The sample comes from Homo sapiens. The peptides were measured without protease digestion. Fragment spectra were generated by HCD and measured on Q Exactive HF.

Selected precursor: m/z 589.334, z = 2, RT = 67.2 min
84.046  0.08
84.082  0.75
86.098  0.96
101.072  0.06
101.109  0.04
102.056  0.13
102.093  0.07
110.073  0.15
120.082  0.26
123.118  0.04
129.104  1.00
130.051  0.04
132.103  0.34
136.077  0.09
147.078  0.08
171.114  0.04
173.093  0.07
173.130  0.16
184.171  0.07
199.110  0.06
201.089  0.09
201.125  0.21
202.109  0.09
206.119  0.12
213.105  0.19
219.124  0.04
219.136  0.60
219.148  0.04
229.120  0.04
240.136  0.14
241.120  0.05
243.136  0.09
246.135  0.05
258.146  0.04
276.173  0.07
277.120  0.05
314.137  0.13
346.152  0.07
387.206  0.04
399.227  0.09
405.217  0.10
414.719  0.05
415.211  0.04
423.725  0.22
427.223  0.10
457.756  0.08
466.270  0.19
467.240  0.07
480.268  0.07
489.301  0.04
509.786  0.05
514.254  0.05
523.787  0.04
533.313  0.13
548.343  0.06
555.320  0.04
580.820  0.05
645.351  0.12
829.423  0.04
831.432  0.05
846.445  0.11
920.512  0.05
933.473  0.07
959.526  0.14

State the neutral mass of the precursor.
1176.653 Da. Working: subtract the proton mass 1.00728 from the m/z, then multiply by 2.

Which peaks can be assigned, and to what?
132.103 = y1+ | 219.136 = y2+ | 645.351 = y6+ | 920.512 = y8+ | 258.146 = b2+ | 405.217 = b3+ | 533.313 = b4+ | 846.445 = b7+ | 423.725 = b7++ | 959.526 = b8+ | 480.268 = b8++ | 523.787 = b9++ | 201.125 = y2-H2O+ | 240.136 = b2-H2O+ | 241.120 = b2-NH3+ | 387.206 = b3-H2O+ | 829.423 = b7-NH3+ | 414.719 = b7-H2O++ | 415.211 = b7-NH3++ | 101.109 = a1+ | 580.820 = p-NH3++ | 171.114 = int(PT-CO) | 199.110 = int(PT) | 229.120 = int(DI) | 276.173 = int(FK) | 277.120 = int(EF) | 314.137 = int(PTD) | 427.223 = int(PTDI) | 514.254 = int(PTDIS) | 84.046 = imm(E-H2O) | 84.082 = imm(K-NH3) | 86.098 = imm(L/I) | 102.056 = imm(E) | 120.082 = imm(F)

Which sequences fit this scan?
* KEFKPTDISL | very high

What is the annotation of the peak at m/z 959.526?
m/z 959.526 is assigned as b8+, that is, the first 8 residues (KEFKPTDI), charge 1+.

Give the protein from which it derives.
Dedicator of cytokinesis protein 1 (DOCK1, Q14185), residues 1712 to 1721.